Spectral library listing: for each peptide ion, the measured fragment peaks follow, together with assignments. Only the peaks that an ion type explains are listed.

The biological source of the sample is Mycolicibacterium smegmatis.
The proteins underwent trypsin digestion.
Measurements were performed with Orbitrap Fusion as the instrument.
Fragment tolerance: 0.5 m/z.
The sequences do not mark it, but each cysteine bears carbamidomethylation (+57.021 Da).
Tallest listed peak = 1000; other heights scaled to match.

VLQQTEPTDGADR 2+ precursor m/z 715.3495
ion at 175.12, 194 = y1+;
ion at 185.14, 371 = a2+;
ion at 213.14, 287 = b2+;
ion at 323.18, 92 = b3-H2O+;
ion at 341.17, 286 = b3+;
ion at 366.18, 129 = y7++;
ion at 418.26, 481 = y4+;
ion at 452.23, 118 = b4-NH3+;
ion at 469.25, 129 = b4+;
ion at 533.26, 97 = y5+;
ion at 600.47, 439 = y11-H2O++;
ion at 634.24, 55 = y6+;
ion at 671.46, 68 = a6+;
ion at 731.33, 1000 = y7+;
ion at 732.39, 218 = y7+ M+1;
ion at 860.35, 264 = y8+;
ion at 861.44, 71 = y8+ M+1;
ion at 961.44, 443 = y9+;
ion at 962.29, 160 = y9+ M+1;
ion at 1071.54, 124 = y10-H2O+;
ion at 1072.43, 149 = y10-NH3+;
ion at 1089.56, 256 = y10+;
ion at 1090.58, 88 = y10+ M+1;
ion at 1200.54, 126 = y11-NH3+;
ion at 1217.58, 78 = y11+
Certainty: secure

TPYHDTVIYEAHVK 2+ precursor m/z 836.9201
ion at 136.13, 671 = immonium Y;
ion at 171.07, 786 = a2+;
ion at 199.11, 392 = b2+;
ion at 344.20, 318 = b3-H2O+;
ion at 383.17, 342 = y3+;
ion at 454.23, 600 = y4+;
ion at 499.30, 385 = b4+;
ion at 583.29, 436 = y5+;
ion at 614.26, 548 = b5+;
ion at 656.49, 842 = y11++;
ion at 697.43, 320 = b6-H2O+;
ion at 714.57, 318 = b12++;
ion at 715.36, 344 = b6+;
ion at 746.33, 490 = y6+;
ion at 786.61, 566 = y13++;
ion at 796.31, 1000 = b7-H2O+;
ion at 814.42, 823 = b7+;
ion at 859.50, 399 = y7+;
ion at 1059.76, 625 = y9+;
ion at 1174.64, 419 = y10+;
ion at 1175.56, 392 = y10+ M+1;
ion at 1290.69, 554 = b11+
Certainty: secure